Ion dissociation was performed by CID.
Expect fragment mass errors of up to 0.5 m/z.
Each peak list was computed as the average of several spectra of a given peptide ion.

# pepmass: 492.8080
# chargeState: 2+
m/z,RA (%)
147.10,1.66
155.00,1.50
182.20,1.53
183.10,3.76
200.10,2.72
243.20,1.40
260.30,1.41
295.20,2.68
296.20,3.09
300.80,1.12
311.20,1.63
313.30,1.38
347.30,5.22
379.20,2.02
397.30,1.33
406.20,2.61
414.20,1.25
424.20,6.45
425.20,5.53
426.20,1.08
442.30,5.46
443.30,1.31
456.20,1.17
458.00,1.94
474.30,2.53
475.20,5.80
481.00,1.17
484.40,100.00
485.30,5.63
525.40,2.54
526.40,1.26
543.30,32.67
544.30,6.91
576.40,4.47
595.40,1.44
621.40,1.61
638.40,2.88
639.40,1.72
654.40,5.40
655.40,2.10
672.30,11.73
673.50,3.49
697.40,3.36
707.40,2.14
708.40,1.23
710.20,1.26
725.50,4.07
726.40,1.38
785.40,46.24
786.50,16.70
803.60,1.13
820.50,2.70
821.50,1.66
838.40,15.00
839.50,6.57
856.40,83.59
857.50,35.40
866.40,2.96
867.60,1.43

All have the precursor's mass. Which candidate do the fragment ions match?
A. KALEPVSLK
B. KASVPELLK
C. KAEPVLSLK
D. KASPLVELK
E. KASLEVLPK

It is A, KALEPVSLK.

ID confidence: 0.99
Fragment annotation: 183.10 = b2-NH3, 200.10 = b2, 295.20 = b3-H2O, 296.20 = b3-NH3, 347.30 = y3, 424.20 = b4-H2O, 442.30 = b4, 443.30 = b4 isotope, 525.40 = y5-H2O, 543.30 = y5, 544.30 = y5 isotope, 638.40 = b6, 654.40 = y6-H2O, 672.30 = y6, 697.40 = a7, 707.40 = b7-H2O, 725.50 = b7, 726.40 = b7 isotope, 785.40 = y7, 786.50 = y7 isotope, 820.50 = b8-H2O, 838.40 = b8, 856.40 = y8, 857.50 = y8 isotope